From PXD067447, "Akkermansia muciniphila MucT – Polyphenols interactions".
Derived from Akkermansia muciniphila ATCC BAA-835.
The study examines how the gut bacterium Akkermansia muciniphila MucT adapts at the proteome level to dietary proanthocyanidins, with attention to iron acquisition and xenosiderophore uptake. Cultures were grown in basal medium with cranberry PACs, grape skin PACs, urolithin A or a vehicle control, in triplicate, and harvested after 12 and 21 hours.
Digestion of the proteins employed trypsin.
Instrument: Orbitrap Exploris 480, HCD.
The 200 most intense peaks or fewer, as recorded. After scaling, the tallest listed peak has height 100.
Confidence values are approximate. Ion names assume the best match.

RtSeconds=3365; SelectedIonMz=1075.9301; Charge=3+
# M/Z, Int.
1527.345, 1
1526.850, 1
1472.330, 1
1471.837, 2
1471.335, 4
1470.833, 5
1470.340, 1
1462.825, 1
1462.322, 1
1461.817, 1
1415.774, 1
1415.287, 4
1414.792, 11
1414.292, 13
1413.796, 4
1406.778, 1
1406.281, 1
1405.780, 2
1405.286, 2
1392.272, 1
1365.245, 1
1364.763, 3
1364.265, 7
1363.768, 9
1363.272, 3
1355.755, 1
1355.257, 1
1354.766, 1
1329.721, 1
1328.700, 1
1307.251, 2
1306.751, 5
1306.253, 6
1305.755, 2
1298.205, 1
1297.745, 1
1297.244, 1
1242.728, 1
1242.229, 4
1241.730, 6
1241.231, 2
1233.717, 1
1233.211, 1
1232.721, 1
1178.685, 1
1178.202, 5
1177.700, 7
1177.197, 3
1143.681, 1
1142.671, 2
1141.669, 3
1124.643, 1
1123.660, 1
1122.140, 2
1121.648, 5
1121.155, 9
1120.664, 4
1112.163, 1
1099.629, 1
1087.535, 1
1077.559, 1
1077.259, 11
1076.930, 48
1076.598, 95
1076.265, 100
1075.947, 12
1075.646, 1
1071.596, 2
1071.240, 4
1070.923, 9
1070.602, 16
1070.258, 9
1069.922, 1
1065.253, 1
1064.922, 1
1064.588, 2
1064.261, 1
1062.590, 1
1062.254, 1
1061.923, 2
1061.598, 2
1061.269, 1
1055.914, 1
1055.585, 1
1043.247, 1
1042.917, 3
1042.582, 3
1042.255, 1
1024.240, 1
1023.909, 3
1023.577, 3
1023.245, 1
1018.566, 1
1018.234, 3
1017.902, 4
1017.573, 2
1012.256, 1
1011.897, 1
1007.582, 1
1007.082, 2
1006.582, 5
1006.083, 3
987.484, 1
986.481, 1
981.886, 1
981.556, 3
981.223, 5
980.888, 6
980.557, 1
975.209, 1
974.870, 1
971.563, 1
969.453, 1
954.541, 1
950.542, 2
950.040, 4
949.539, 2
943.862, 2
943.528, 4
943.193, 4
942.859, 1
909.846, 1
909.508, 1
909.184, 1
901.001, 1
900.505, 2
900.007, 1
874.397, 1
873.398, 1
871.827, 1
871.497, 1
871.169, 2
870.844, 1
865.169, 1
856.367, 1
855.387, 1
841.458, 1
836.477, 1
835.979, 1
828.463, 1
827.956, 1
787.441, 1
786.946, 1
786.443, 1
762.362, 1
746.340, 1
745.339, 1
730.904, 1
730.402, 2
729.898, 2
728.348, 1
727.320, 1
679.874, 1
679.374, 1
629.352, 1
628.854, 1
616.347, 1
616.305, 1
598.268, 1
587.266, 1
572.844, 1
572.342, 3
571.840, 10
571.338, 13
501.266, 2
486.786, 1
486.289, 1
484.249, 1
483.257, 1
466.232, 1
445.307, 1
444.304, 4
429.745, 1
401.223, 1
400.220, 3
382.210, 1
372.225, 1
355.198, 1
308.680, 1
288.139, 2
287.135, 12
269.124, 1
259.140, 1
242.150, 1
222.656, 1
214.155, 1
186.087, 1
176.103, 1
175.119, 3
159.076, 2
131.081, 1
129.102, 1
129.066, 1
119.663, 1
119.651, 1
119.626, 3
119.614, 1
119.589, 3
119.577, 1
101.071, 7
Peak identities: 101.071 (imm. Q), 131.081 (a2), 159.076 (b2), 175.119 (y1), 186.087 (int. GQ), 214.155 (int. QL-CO), 222.656 (y3^2+), 242.150 (int. QL), 259.140 (a3), 269.124 (b3-H2O), 287.135 (b3), 288.139 (b3 isotope), 308.680 (y5^2+), 372.225 (a4), 382.210 (b4-H2O), 400.220 (b4), 401.223 (b4 isotope), 429.745 (y7^2+), 444.304 (y3), 445.307 (y3 isotope), 483.257 (b5-H2O), 486.289 (y8^2+), 486.786 (y8^2+ isotope), 501.266 (b5), 571.338 (y10^2+), 571.840 (y10^2+ isotope), 572.342 (y10^2+ 2nd isotope), 572.844 (y10^2+ 3rd isotope), 616.347 (y5), 628.854 (y11^2+), 629.352 (y11^2+ isotope), 679.374 (y12^2+), 679.874 (y12^2+ isotope), 727.320 (b7-H2O), 729.898 (y13^2+), 730.402 (y13^2+ isotope), 730.904 (y13^2+ 2nd isotope), 745.339 (b7), 746.340 (b7 isotope), 786.443 (y14^2+), 786.946 (y14^2+ isotope), 787.441 (y14^2+ 2nd isotope), 827.956 (b15^2+), 828.463 (b15^2+ isotope), 835.979 (y15^2+), 836.477 (y15^2+ isotope), 841.458 (y7-NH3), 855.387 (b8-H2O), 856.367 (b8-NH3), 873.398 (b8), 874.397 (b8 isotope), 900.007 (y16^2+), 900.505 (y16^2+ isotope), 901.001 (y16^2+ 2nd isotope), 949.539 (y17^2+), 950.040 (y17^2+ isotope), 950.542 (y17^2+ 2nd isotope), 954.541 (y8-NH3), 969.453 (b9-NH3), 971.563 (y8), 980.557 (y26^3+), 986.481 (b9), 987.484 (b9 isotope), 1006.083 (y18^2+), 1006.582 (y18^2+ isotope), 1007.082 (y18^2+ 2nd isotope), 1007.582 (y18^2+ 3rd isotope), 1023.245 (y27^3+), 1069.922 (parent-H2O^3+), 1070.258 (parent-NH3^3+), 1070.602 (parent-NH3^3+ isotope), 1087.535 (b10), 1120.664 (y20^2+), 1123.660 (y10-H2O), 1124.643 (y10-NH3), 1141.669 (y10), 1142.671 (y10 isotope), 1143.681 (y10 2nd isotope), 1177.197 (y21^2+), 1177.700 (y21^2+ isotope), 1178.202 (y21^2+ 2nd isotope), 1232.721 (y22-NH3^2+), 1241.231 (y22^2+), 1241.730 (y22^2+ isotope), 1242.229 (y22^2+ 2nd isotope), 1242.728 (y22^2+ 3rd isotope), 1297.244 (y23-NH3^2+), 1297.745 (y23-NH3^2+ isotope), 1305.755 (y23^2+), 1306.253 (y23^2+ isotope), 1306.751 (y23^2+ 2nd isotope), 1307.251 (y23^2+ 3rd isotope), 1328.700 (b12), 1363.272 (y24^2+), 1405.286 (y25-NH3^2+), 1405.780 (y25-NH3^2+ isotope), 1406.281 (y25-NH3^2+ 2nd isotope), 1406.778 (y25-NH3^2+ 3rd isotope), 1413.796 (y25^2+), 1414.292 (y25^2+ isotope), 1414.792 (y25^2+ 2nd isotope), 1415.287 (y25^2+ 3rd isotope), 1461.817 (y26-NH3^2+), 1462.322 (y26-NH3^2+ isotope), 1462.825 (y26-NH3^2+ 2nd isotope), 1470.340 (y26^2+)
Best candidate: TGQLTDEQLTKIVQVITTDGILIEGDLRR
Certainty: confident
Modifications: none | Formula: C139H241N39O48 | Mass error: +2.1 ppm | Share of listed intensity explained: 36% | From protein: Small ribosomal subunit protein uS13 (rpsM, B2UNG5) | Residues: 45-73 | Protein's organism: Akkermansia muciniphila | Observed mass: 3224.768 Da | Order not shown by the fragments: T1-G2, G20-I21, I23-E24, G25-D26, L27-R28